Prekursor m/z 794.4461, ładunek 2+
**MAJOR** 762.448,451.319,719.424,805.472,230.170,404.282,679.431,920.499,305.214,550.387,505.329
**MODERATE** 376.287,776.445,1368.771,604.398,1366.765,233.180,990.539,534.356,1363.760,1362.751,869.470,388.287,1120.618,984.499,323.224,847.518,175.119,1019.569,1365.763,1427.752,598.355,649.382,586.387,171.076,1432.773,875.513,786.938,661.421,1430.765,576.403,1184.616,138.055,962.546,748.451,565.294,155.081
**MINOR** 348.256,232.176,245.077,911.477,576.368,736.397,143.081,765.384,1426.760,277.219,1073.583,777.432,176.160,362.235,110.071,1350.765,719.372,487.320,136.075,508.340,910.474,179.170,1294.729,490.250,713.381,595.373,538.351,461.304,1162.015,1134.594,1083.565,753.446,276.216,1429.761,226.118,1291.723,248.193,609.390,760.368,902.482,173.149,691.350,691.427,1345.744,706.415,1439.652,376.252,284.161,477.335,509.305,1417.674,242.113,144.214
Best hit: [+304.2071]-VTVN[+0.9840]GVDM[+15.9949]K[+304.2071]
Estimated confidence: 99%
Modified residues: a TMTpro tag on the N-terminus, deamidation on N4, oxidation on M8 and a TMTpro tag on K9
Formula: C56[13C]14H120N12[15N]4O22S
Precursor error: -3.7 ppm
Intensity explained: 58%
Neutral mass: 1586.878 Da
Annotation: intact tag = 305.214; a1 = 376.287; b1 = 404.282; y1 = 451.319; a2 = 477.335; b2-H2O = 487.320; b2 = 505.329; y2-CH4SO = 534.356; a3 = 576.403; b3-H2O = 586.387; y2 = 598.355; b3 = 604.398; y3-CH4SO = 649.382; a4 = 691.427; y3 = 713.381; b4 = 719.424; a5 = 748.451; parent-CH4SO^2 = 762.448; b5 = 776.445; y5-CH4SO = 805.472; a6 = 847.518; y5 = 869.470; b6 = 875.513; y6-CH4SO = 920.499; a7 = 962.546; y6 = 984.499; b7 = 990.539; y7-CH4SO = 1019.569; b8-CH4SO = 1073.583; y7 = 1083.565; y8-CH4SO = 1120.618; y8 = 1184.616

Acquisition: Organism of origin: Homo sapiens. Digestion of the proteins employed trypsin. Instrument: Orbitrap Exploris 480 (fragmentation by HCD).